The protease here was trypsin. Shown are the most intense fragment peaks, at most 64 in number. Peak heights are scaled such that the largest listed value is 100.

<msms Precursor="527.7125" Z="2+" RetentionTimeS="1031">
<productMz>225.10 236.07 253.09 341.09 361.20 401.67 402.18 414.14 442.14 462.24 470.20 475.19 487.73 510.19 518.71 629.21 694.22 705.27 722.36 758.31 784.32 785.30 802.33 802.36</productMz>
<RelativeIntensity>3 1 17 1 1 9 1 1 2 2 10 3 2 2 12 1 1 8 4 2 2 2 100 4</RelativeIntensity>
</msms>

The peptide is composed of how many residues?
Residues: 7.

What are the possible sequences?
DHPY[Phospho]TWR (99%)

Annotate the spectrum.
802.33 y5 | 253.09 b2 | 518.71 prec-18^2+ | 470.20 y6^2+ | 401.67 y5^2+ | 705.27 y4 | 225.10 a2 | 785.30 y5-17 | 442.14 PY[Phospho]T internal | 784.32 y5-18 | 462.24 y3 | 341.09 PY[Phospho] internal | 361.20 y2 | 694.22 b5

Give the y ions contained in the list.
y2, y3, y4, y5 and y6.

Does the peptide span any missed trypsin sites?
Zero missed sites.

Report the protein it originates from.
Protein phosphatase methylesterase 1 (PPME1, Q9Y570), residues 282 to 288.

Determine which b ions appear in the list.
b2 and b5.